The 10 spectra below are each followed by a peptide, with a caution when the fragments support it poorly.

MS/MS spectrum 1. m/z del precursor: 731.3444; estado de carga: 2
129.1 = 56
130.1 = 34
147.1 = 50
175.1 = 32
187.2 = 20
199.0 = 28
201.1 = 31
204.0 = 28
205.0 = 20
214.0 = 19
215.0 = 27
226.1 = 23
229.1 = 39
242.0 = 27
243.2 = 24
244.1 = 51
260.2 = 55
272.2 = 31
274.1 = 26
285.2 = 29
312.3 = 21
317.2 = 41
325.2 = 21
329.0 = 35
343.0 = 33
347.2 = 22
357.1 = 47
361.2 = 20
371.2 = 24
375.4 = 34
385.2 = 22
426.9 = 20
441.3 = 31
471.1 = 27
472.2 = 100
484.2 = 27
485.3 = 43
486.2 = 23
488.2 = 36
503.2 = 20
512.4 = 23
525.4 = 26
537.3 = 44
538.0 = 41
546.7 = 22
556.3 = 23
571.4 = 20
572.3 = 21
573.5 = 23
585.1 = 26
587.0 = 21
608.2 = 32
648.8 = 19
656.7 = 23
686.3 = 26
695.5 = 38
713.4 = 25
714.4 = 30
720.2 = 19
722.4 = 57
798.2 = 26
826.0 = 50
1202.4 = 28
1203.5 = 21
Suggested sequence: KDLT[+79.9663]PS[+79.9663]AQVTIK via the M+1 peak
Reliability: leaning
Alternatives: KDLT[+79.9663]PSAQVT[+79.9663]IK via the M+1 peak, doubtful
These differ only in where the modification sits.
Labelled peaks for the first candidate: [(129.1, "y_1-H2O"), (147.1, "y_1"), (226.1, "b_2-H2O"), (242.0, "y_2-H2O"), (244.1, "b_2"), (260.2, "y_2"), (329.0, "a_3"), (357.1, "b_3"), (361.2, "y_3"), (537.3, "b_5-H3PO4"), (538.0, "b_4"), (826.0, "y_7")]

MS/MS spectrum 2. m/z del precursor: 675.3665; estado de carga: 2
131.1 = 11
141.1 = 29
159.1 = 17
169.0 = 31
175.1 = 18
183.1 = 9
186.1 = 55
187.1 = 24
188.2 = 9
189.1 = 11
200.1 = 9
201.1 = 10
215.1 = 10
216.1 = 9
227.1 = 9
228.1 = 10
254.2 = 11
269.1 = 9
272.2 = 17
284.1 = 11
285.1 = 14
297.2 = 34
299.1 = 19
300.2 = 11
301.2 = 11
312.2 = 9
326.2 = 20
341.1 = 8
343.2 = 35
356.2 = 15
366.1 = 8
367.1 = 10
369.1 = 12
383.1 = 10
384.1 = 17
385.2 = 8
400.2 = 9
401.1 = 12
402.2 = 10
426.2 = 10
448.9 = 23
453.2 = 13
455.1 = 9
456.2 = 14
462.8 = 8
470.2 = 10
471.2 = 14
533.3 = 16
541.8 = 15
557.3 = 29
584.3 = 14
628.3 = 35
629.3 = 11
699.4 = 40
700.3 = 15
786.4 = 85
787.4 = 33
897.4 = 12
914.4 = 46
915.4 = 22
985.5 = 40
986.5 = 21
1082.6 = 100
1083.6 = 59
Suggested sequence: no peptide assigned

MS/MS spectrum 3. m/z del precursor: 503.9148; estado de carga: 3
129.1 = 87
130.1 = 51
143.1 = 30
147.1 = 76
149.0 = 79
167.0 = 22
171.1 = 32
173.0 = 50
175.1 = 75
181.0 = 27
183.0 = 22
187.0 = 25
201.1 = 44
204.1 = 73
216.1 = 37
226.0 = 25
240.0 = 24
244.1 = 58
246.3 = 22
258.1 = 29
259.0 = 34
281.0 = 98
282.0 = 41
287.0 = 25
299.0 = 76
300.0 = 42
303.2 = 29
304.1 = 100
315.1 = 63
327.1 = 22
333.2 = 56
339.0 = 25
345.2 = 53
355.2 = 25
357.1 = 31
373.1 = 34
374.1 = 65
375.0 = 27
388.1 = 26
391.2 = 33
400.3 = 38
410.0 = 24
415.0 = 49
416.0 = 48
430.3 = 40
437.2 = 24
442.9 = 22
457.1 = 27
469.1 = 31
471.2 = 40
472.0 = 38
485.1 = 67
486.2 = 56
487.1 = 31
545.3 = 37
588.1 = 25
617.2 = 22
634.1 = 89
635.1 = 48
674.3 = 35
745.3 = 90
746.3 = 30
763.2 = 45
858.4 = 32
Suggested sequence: QLLNENS[+79.9663]NSGIIK
Reliability: tentative
Alternatives: QLLNENSNS[+79.9663]GIIK, doubtful; SQSEQDAFRSNLK, doubtful
Labelled peaks for the first candidate: [(129.1, "y_1-H2O"), (147.1, "y_1"), (327.1, "a_3"), (355.2, "b_3"), (357.1, "b_6++"), (373.1, "y_3"), (430.3, "y_4"), (457.1, "y_8++"), (471.2, "parent-H3PO4+++")]

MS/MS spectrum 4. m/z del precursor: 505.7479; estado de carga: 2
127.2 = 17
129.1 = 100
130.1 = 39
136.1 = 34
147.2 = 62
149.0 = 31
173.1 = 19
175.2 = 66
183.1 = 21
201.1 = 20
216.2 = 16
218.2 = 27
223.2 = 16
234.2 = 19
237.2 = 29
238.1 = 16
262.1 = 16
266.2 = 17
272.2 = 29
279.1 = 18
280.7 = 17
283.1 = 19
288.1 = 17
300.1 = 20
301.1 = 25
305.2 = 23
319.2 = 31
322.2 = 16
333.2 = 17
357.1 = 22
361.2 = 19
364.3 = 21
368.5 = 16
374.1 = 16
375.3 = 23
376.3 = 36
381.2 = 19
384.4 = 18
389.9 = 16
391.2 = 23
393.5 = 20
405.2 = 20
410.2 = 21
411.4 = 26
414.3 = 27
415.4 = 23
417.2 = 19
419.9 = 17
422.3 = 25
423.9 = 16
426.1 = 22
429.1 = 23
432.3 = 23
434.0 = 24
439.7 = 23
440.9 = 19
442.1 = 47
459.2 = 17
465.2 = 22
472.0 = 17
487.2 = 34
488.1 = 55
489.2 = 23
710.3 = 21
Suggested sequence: KT[+79.9663]TKPCPR
Reliability: tentative
Alternatives: KTT[+79.9663]KPCPR, doubtful
These differ only in where the modification sits.
Labelled peaks for the first candidate: [(175.2, "y_1"), (272.2, "y_2"), (375.3, "y_3"), (411.4, "b_3"), (442.1, "y_7++")]

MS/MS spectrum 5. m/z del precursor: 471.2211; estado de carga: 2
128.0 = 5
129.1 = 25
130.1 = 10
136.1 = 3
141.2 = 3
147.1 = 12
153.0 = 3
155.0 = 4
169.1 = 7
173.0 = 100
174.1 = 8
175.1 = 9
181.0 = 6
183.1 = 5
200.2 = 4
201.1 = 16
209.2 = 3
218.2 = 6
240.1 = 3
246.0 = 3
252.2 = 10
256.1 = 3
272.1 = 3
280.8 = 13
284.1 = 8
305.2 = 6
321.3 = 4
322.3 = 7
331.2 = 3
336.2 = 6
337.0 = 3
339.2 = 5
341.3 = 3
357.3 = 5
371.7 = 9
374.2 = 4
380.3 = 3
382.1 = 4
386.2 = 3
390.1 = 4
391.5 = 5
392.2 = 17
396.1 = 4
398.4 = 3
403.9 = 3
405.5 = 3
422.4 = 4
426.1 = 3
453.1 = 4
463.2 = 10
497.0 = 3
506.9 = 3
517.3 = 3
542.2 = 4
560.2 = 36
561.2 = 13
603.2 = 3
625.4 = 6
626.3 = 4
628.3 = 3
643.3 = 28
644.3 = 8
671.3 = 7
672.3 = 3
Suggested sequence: TVT[+79.9663]PASSAK
Reliability: confident
Formula: C36H65N10O17P
Labelled peaks: [(129.1, "y_1-H2O"), (147.1, "y_1"), (173.0, "a_2"), (183.1, "b_2-H2O"), (201.1, "b_2"), (218.2, "y_2"), (280.8, "y_6++"), (284.1, "b_3-H3PO4"), (305.2, "y_3"), (374.2, "y_4-H2O"), (382.1, "b_3"), (392.2, "y_4"), (463.2, "y_5"), (560.2, "y_6"), (561.2, "y_6 isotope"), (626.3, "b_7-H3PO4"), (643.3, "y_7-H3PO4"), (644.3, "y_7-H3PO4 isotope")]

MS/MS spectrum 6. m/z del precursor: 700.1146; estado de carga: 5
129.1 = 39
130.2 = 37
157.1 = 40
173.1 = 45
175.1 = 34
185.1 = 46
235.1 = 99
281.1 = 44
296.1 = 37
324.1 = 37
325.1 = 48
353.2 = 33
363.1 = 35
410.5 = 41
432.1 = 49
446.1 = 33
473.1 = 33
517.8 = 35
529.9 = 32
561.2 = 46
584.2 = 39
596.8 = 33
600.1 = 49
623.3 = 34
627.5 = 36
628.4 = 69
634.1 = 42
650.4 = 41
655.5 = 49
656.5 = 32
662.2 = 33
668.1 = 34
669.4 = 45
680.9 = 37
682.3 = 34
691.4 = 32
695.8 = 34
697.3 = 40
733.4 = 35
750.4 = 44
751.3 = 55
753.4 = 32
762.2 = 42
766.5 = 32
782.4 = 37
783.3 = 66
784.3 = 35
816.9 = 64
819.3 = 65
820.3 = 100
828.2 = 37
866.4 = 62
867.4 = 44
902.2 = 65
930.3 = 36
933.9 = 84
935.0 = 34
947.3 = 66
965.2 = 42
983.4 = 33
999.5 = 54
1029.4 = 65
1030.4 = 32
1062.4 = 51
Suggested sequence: APHWTSASLTEAAAHPHS[+79.9663]PEM[+15.9949]KDQGGSGEGLSR via the M+1 peak
Reliability: leaning
Alternatives: APHWTSAS[+79.9663]LTEAAAHPHSPEM[+15.9949]KDQGGSGEGLSR via the M+1 peak, doubtful; APHWTSASLT[+79.9663]EAAAHPHSPEM[+15.9949]KDQGGSGEGLSR via the M+1 peak, doubtful
These differ only in where the modification sits.
Labelled peaks for the first candidate: [(175.1, "y_1"), (432.1, "y_4"), (561.2, "y_5"), (662.2, "b_13++ or b_6-H2O"), (751.3, "b_7"), (762.2, "y_8"), (819.3, "y_9"), (947.3, "y_10"), (1062.4, "y_11")]

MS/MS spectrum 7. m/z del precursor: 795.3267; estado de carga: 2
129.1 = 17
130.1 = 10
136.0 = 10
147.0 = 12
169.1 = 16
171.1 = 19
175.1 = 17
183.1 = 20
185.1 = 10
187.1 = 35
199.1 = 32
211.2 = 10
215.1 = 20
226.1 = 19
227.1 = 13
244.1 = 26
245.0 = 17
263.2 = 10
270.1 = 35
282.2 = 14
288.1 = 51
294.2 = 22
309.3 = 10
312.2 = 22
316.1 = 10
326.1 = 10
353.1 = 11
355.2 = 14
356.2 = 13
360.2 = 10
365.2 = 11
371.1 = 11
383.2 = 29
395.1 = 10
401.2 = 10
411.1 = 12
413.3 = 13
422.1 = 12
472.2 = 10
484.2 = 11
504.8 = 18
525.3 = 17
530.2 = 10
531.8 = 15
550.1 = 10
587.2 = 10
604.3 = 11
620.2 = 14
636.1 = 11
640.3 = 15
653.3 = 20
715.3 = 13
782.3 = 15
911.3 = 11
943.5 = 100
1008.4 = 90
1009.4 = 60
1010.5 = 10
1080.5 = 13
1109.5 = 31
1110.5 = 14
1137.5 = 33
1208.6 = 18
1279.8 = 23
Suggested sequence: ADTLT[+79.9663]PEECQQFK
Reliability: fairly confident
Formula: C64H101N16O27PS
Labelled peaks: [(129.1, "y_1-H2O"), (147.0, "y_1"), (169.1, "b_2-H2O"), (187.1, "b_2"), (270.1, "b_3-H2O"), (288.1, "b_3"), (294.2, "y_2"), (383.2, "b_4-H2O"), (401.2, "b_4"), (422.1, "y_3"), (484.2, "b_5-H3PO4"), (504.8, "y_8++"), (653.3, "y_5"), (782.3, "y_6"), (911.3, "y_7"), (1008.4, "y_8"), (1009.4, "y_8 isotope")]

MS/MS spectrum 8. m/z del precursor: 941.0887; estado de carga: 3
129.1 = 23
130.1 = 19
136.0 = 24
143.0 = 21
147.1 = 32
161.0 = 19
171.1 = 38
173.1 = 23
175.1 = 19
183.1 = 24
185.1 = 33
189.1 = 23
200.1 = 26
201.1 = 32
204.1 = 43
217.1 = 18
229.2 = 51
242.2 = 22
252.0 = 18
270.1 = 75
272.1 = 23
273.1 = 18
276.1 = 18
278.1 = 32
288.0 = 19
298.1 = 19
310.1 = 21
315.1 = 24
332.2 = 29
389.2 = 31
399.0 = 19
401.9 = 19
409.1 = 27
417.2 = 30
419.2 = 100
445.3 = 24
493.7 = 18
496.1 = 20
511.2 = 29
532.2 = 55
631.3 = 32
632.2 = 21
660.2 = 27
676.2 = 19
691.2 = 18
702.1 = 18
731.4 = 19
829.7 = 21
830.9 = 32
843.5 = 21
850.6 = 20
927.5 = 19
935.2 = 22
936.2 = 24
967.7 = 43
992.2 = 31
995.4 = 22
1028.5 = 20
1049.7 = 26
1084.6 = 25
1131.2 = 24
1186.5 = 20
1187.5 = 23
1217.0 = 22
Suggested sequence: not identified

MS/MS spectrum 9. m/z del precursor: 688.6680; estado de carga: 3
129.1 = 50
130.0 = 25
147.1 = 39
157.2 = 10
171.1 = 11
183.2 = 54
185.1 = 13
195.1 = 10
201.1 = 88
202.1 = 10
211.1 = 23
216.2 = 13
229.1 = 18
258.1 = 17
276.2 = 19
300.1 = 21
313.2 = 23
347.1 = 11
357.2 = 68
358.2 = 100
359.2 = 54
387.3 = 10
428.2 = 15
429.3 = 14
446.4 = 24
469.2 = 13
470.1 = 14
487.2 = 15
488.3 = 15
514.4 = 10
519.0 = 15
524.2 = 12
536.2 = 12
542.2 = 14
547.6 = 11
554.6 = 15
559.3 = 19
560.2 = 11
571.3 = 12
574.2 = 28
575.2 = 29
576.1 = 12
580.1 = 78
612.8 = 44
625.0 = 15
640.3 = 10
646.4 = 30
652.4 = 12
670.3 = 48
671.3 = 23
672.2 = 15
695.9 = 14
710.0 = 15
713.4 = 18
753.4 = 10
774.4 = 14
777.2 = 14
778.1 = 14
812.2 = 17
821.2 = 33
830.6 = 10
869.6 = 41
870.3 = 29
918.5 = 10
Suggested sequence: EVPSKEEQS[+79.9663]PVKAEVAEK
Reliability: confident
Formula: C85H143N22O35P
Labelled peaks: [(129.1, "y_1-H2O"), (147.1, "y_1"), (201.1, "a_2"), (211.1, "b_2-H2O"), (229.1, "b_2"), (258.1, "y_2-H2O"), (276.2, "y_2"), (347.1, "y_3"), (446.4, "y_4"), (575.2, "y_5"), (576.1, "y_5 isotope"), (612.8, "y_16+++"), (646.4, "y_6"), (652.4, "b_6-H2O"), (670.3, "b_6"), (671.3, "b_6 isotope"), (710.0, "b_12++"), (774.4, "y_7"), (821.2, "y_15-H3PO4++"), (870.3, "y_15++"), (918.5, "y_16++")]

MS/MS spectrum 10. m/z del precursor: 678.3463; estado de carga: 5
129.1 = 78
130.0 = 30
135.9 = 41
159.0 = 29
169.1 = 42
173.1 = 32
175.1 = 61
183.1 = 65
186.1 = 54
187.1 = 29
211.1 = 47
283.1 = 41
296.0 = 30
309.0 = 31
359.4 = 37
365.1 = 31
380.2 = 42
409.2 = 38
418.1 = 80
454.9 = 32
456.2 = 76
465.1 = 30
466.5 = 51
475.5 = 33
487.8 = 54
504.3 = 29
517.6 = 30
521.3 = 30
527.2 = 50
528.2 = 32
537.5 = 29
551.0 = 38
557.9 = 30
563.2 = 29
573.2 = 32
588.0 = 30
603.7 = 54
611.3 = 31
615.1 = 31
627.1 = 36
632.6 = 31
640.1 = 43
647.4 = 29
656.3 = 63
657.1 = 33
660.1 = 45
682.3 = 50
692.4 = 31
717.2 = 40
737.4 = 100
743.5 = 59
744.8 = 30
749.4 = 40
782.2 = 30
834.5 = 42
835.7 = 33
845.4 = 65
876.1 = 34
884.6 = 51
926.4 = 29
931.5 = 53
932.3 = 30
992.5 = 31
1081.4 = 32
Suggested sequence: LPPGKPGVGDVSRPFS[+79.9663]PPIHSSS[+79.9663]PPPIAPLAR
Reliability: tentative
Alternatives: LPPGKPGVGDVS[+79.9663]RPFSPPIHSSS[+79.9663]PPPIAPLAR, doubtful; LPPGKPGVGDVSRPFS[+79.9663]PPIHS[+79.9663]SSPPPIAPLAR, doubtful; LPPGKPGVGDVSRPFS[+79.9663]PPIHSS[+79.9663]SPPPIAPLAR, doubtful
These differ only in where the modification sits.
Labelled peaks for the first candidate: [(175.1, "y_1"), (183.1, "a_2"), (211.1, "b_2"), (296.0, "b_6++"), (359.4, "y_3"), (365.1, "b_4"), (456.2, "y_4"), (527.2, "y_5"), (573.2, "y_16+++ or b_6-NH3"), (588.0, "y_12-H3PO4++"), (640.1, "y_6"), (647.4, "b_7"), (737.4, "y_7"), (834.5, "y_8"), (931.5, "y_9"), (932.3, "y_9 isotope")]

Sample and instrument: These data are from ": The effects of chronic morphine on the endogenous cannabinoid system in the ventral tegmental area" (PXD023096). The sample derives from Rattus norvegicus. The peptides were measured on Orbitrap Fusion Lumos. Expect fragment mass errors of up to 0.5 m/z.